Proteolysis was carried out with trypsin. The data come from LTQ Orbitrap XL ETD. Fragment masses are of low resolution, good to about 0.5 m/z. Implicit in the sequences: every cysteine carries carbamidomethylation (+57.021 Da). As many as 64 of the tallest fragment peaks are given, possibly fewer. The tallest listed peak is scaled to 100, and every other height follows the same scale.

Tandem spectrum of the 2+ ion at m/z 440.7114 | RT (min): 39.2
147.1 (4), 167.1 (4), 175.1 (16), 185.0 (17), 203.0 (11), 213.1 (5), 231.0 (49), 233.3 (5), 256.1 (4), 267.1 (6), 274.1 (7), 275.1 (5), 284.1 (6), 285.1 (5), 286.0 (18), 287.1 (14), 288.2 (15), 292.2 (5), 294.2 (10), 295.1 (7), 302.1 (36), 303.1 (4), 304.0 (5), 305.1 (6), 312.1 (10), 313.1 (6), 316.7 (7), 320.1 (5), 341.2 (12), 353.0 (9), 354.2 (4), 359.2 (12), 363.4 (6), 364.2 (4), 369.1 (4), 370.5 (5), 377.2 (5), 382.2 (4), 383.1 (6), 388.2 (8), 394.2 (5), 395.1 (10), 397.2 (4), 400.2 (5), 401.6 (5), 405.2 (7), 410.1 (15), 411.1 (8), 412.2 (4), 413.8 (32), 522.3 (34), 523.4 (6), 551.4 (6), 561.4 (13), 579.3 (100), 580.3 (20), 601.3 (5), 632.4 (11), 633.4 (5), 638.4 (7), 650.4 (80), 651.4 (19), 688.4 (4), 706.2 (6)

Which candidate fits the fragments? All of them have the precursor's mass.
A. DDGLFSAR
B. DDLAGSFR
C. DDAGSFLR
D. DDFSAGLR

(C)

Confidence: very high, 99%
Fragment annotation:
y1 175.1
a2 203.0
b2-H2O 213.1
b2 231.0
a3 274.1
b3-H2O 284.1
y2 288.2
b3 302.1
b4 359.2
y4 522.3
y4 13C 523.4
y5-H2O 561.4
y5 579.3
y5 13C 580.3
y6-H2O 632.4
y6-H2O 13C 633.4
y6 650.4
y6 13C 651.4
b7 706.2